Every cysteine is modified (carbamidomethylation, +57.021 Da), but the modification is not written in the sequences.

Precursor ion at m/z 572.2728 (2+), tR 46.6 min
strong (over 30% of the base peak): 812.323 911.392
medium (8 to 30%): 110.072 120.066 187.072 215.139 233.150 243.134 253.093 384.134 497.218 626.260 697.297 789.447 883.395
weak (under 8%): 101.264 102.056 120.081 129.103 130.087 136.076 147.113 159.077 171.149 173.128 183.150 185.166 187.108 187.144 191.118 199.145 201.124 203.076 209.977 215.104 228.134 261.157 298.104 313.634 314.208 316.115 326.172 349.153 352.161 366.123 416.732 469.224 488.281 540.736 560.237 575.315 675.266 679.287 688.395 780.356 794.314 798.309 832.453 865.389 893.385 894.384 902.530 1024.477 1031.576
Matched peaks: 102.06 is y1-H2O, 110.07 is imm. H, 120.07 is y1, 159.08 is int AD-CO, 187.07 is int AD, 187.11 is int DV-CO, 215.10 is int DV, 215.14 is y2-H2O, 233.15 is y2, 243.13 is int LE, 253.09 is b2, 298.10 is int EAD-H2O, 313.63 is b5^2, 314.21 is y3-H2O, 316.12 is int EAD, 349.15 is b6^2, 366.12 is b3-H2O, 384.13 is b3, 469.22 is a4, 497.22 is b4, 626.26 is b5, 679.29 is b6-H2O, 697.30 is b6, 794.31 is b7-H2O, 812.32 is b7, 883.40 is a8, 893.39 is b8-H2O, 894.38 is b8-H2O isotope, 911.39 is b8, 1024.48 is b9
Peptide call: HDMLEADVIT
Conf.: high
Molecular formula: C48H78N12O18S | Mass error: +2.9 ppm | Explained intensity: 79% | Backbone bonds with an ion: 8 of 9 | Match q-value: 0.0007 | Residues whose order the peaks leave open: H1-D2

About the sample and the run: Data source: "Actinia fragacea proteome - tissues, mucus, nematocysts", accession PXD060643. The sample was sourced from Actinia fragacea. The sample: extract: SDT buffer protein extract, trypsin digest. Proteins were subjected to digestion with trypsin. The instrument in this experiment was Q Exactive HF; ions were fragmented by HCD.